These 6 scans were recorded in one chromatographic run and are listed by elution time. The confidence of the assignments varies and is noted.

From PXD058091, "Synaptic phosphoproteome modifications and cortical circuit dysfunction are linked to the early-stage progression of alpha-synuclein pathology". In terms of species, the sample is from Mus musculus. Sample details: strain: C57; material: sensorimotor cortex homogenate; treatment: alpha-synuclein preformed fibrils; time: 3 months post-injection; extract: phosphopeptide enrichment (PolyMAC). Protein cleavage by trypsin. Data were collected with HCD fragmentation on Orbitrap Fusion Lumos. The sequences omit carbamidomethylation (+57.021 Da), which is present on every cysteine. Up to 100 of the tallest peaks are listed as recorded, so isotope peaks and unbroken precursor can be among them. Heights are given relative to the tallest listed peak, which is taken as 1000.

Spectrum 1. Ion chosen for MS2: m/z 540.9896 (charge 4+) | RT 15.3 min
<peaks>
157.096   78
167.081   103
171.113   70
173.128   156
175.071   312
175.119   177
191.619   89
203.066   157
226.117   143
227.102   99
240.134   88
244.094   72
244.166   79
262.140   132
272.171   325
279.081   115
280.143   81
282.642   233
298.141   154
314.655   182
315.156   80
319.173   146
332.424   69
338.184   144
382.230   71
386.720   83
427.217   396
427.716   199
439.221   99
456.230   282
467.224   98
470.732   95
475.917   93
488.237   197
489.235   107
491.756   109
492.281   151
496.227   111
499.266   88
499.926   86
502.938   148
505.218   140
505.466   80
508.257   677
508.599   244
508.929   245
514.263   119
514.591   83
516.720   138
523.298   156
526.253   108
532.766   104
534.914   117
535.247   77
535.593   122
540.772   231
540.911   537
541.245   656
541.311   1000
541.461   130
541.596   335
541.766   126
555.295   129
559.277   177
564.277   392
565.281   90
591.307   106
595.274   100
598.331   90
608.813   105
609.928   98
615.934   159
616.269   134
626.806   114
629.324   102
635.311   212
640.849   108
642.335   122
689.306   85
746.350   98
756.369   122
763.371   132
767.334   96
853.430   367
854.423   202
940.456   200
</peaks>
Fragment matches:
175.119,y(1) +R
319.173,y(3) +GS
456.230,y(4) +H
555.295,y(5) +V
642.335,y(6) +S
756.369,y(7) +N
853.430,y(8) +P
427.217,y(8)^2
940.456,y(9) +S
470.732,y(9)^2
626.806,y(12)^2 +PSQ
615.934,y(17)^3
203.066,b(2) +DS
526.253,y(10)-NH3^2
298.141,b(3)-H2O
175.071,a(2)
427.716,y(8)^2 iso1
616.269,y(17)^3 iso1
Ranked matches:
* DSLSTHTS[+79.9663]PSQSPNSVHGSR: 70%
* DSLS[+79.9663]THTSPSQSPNSVHGSR: 10%
* DSLSTHT[+79.9663]SPSQSPNSVHGSR: 10%
* DSLST[+79.9663]HTSPSQSPNSVHGSR: 5%

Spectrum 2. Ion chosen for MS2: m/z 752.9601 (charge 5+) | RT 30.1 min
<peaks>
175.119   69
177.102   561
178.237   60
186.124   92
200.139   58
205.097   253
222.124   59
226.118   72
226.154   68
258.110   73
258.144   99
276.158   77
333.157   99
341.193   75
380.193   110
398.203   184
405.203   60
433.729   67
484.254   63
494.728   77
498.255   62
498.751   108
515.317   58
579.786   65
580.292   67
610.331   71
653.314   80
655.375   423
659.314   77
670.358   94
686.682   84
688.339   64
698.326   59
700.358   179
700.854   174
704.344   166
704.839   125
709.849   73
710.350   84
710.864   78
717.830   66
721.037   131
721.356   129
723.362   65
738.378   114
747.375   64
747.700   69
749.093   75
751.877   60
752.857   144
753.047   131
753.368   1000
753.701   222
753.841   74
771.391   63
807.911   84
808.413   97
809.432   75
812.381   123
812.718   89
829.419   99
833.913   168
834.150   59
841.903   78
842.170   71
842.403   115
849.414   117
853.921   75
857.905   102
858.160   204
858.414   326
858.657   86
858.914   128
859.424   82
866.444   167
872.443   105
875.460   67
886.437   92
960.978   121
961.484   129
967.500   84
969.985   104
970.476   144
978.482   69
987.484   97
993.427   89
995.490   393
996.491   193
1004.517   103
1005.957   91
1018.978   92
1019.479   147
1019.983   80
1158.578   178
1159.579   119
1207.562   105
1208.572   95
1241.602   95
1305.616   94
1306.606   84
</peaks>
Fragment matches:
276.158,y(2) +EK
405.203,y(3) +E
670.358,y(5) +HK
771.391,y(6) +T
872.443,y(7) +T
1158.578,y(10) +ASQ
579.786,y(10)^2
1305.616,y(11) +M[+15.9949]
653.314,y(11)^2
709.849,y(12)^2 +I
807.911,y(14)^2 +PV
1018.978,y(18)^2
205.097,b(2) +GF
333.157,b(3) +Q
258.144,y(2)-H2O
969.985,y(18)-H3PO4^2
704.344,b(13)-NH3^2
853.921,b(16)-H2O^2
177.102,a(2)
341.193,internal-PSR
398.203,internal-PTAQ
610.331,internal-PSRPTA
580.292,y(10)^2 iso1
710.350,y(12)^2 iso1
808.413,y(14)^2 iso1
1019.479,y(18)^2 iso1
1019.983,y(18)^2 iso2
1159.579,y(10) iso1
Ranked matches:
* GFQPSRPTAQQEPDGKPASS[+79.9663]PVIM[+15.9949]ASQTTHKEEK: 70%
* GFQPSRPTAQQEPDGKPAS[+79.9663]SPVIM[+15.9949]ASQTTHKEEK: 15%
* other: 15%

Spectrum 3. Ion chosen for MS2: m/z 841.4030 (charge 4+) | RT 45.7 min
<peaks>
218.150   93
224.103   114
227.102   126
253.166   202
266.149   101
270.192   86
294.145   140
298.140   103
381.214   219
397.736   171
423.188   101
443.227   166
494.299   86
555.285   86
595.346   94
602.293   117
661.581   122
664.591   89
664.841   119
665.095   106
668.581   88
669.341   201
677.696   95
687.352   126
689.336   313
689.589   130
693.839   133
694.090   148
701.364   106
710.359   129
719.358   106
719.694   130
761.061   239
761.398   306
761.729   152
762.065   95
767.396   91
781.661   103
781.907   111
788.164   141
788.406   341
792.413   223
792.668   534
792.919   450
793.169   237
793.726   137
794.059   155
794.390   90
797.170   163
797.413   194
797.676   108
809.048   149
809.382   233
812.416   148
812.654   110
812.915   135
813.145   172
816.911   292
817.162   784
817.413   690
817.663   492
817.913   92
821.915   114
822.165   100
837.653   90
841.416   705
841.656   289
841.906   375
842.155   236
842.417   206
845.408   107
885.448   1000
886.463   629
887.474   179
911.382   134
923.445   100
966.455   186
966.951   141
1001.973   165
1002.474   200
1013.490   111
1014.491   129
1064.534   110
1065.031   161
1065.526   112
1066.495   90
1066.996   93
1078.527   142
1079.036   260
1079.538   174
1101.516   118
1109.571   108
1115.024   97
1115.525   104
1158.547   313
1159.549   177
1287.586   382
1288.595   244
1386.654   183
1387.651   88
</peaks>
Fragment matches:
218.150,y(2) +AK
381.214,y(3) +Y
494.299,y(4) +I
595.346,y(5) +T
602.293,y(17)^3
270.192,b(2) +LR
1078.527,b(19)^2
719.358,b(19)^3
1287.586,b(23)^2
1109.571,y(11)-H3PO4
555.285,y(11)-H3PO4^2
253.166,b(2)-NH3
397.736,b(7)-H3PO4^2
687.352,b(12)-H3PO4^2
816.911,precursor-H3PO4^4
669.341,internal-PGHTIY
719.694,b(19)^3 iso1
817.162,precursor-H3PO4^4 iso1
817.413,precursor-H3PO4^4 iso2
817.663,precursor-H3PO4^4 iso3
1079.036,b(19)^2 iso1
1079.538,b(19)^2 iso2
Ranked matches:
* LRPTRTS[+79.9663]SESIYSRPGSSIPGS[+79.9663]PGHTIYAK: 40%
* LRPT[+79.9663]RTSSESIYSRPGSSIPGS[+79.9663]PGHTIYAK: 20%
* LRPTRT[+79.9663]SSESIYSRPGSSIPGS[+79.9663]PGHTIYAK: 15%
* LRPTRTSS[+79.9663]ESIYSRPGSSIPGS[+79.9663]PGHTIYAK: 5%
* other: 20%

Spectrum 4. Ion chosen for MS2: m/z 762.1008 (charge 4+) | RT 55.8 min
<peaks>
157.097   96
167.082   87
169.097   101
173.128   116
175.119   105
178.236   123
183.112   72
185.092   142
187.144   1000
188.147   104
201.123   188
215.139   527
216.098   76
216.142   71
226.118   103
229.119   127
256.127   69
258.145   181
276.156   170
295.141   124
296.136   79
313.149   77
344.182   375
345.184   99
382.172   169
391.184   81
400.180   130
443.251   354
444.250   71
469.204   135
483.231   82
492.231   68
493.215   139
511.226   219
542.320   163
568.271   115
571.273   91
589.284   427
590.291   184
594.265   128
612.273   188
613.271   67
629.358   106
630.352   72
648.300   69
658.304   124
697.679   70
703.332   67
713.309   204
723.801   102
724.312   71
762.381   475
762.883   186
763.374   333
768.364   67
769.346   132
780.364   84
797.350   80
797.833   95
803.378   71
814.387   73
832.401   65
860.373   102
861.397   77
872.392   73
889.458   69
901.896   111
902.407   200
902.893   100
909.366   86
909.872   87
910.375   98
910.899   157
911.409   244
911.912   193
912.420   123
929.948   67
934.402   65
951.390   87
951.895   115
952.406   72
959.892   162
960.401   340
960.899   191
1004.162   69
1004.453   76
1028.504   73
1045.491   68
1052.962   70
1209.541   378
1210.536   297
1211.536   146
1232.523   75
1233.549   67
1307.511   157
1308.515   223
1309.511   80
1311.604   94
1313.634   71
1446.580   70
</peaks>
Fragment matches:
276.156,y(2) +EK
391.184,y(3) +D
492.231,y(4) +T
589.284,y(5) +P
295.141,y(5)^2
1307.511,y(10)
909.366,y(16)^2
959.892,y(17)^2 +T
1052.962,y(19)^2 +SV
215.139,b(2) +TL
344.182,b(3) +E
443.251,b(4) +V
542.320,b(5) +V
629.358,b(6) +S
258.145,y(2)-H2O
571.273,y(5)-H2O
658.304,y(6)-H3PO4
1209.541,y(10)-H3PO4
860.373,y(16)-H3PO4^2
910.899,y(17)-H3PO4^2
951.390,y(17)-NH3^2
187.144,a(2)
216.098,internal-GSA
296.136,internal-GHT
313.149,internal-PSQ
188.147,a(2) iso1
216.142,b(2) iso1
345.184,b(3) iso1
444.250,b(4) iso1
590.291,y(5) iso1
909.872,y(16)^2 iso1
910.375,y(16)^2 iso2
951.895,y(17)-NH3^2 iso1
960.401,y(17)^2 iso1
960.899,y(17)^2 iso2
1210.536,y(10)-H3PO4 iso1
1211.536,y(10)-H3PO4 iso2
1308.515,y(10) iso1
1309.511,y(10) iso2
Ranked matches:
* TLEVVSPSQSVTGSAGHTPYYQS[+79.9663]PTDEK: 98%
Modifications: phosphorylation on S23
Share of listed intensity explained: 51%

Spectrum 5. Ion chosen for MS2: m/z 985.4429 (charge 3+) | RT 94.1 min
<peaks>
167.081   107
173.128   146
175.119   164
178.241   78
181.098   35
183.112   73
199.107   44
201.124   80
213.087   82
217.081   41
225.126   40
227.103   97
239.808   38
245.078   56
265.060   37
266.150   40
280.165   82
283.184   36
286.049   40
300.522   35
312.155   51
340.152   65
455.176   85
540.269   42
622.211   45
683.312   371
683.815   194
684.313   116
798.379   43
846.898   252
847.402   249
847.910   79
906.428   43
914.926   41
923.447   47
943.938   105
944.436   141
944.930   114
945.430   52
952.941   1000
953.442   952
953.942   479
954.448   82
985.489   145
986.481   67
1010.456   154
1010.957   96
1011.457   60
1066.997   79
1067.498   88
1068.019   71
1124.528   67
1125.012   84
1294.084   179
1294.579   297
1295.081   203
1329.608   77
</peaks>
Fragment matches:
175.119,y(1) +R
923.447,y(7)
683.312,y(11)^2
846.898,y(14)^2 +VLD
952.941,y(16)^2 +PD
1010.456,y(17)^2 +D
1066.997,y(18)^2 +I
201.124,b(2) +SL
906.428,y(7)-NH3
943.938,y(16)-H2O^2
944.436,y(16)-NH3^2
183.112,b(2)-H2O
280.165,b(3)-H2O
173.128,a(2)
213.087,internal-DP
217.081,internal-ED-CO
245.078,internal-ED
265.060,internal-PS[+79.9663]
312.155,internal-PDV
540.269,internal-PDVLD
622.211,internal-PS[+79.9663]LED
683.815,y(11)^2 iso1
684.313,y(11)^2 iso2
847.402,y(14)^2 iso1
847.910,y(14)^2 iso2
944.930,y(16)-NH3^2 iso1
945.430,y(16)-NH3^2 iso2
953.442,y(16)^2 iso1
953.942,y(16)^2 iso2
954.448,y(16)^2 iso3
1010.957,y(17)^2 iso1
1011.457,y(17)^2 iso2
1067.498,y(18)^2 iso1
Ranked matches:
* SLPS[+79.9663]LEDIDPDVLDSMHSLGCFRDR: 60%
* S[+79.9663]LPSLEDIDPDVLDSMHSLGCFRDR: 30%

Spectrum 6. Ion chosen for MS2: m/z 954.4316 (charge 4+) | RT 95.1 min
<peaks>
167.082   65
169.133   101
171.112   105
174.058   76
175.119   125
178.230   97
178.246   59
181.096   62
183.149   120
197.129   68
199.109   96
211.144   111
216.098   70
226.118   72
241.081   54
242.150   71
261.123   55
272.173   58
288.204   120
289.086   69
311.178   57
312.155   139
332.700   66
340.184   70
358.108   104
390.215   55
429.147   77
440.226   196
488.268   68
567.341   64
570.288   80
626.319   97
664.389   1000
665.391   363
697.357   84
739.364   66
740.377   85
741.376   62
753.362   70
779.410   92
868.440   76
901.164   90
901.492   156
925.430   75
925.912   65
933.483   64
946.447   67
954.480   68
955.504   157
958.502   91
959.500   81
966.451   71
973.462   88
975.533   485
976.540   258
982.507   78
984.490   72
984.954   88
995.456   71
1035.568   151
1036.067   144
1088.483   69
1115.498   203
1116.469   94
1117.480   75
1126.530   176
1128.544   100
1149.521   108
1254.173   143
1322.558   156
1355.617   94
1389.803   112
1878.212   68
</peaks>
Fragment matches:
175.119,y(1) +R
567.341,y(5)
664.389,y(6) +P
332.700,y(6)^2
779.410,y(7) +D
390.215,y(7)^2
975.533,y(9) +PV
488.268,y(9)^2
925.912,y(16)^2
958.502,y(9)-NH3
933.483,y(17)-H3PO4^2
973.462,y(17)-H2O^2
1355.617,b(13)-H3PO4
312.155,internal-DVP
665.391,y(6) iso1
959.500,y(9)-NH3 iso1
976.540,y(9) iso1
Ranked matches:
* MDSASQDINLNS[+79.9663]PNKGVLS[+79.9663]DFMTDVPVDPGVVHR: 20%
* MDSASQDINLNS[+79.9663]PNKGVLSDFMT[+79.9663]DVPVDPGVVHR: 10%
* MDSAS[+79.9663]QDINLNSPNKGVLS[+79.9663]DFMTDVPVDPGVVHR: 5%
* MDS[+79.9663]ASQDINLNSPNKGVLS[+79.9663]DFMTDVPVDPGVVHR: 5%
* other: 60%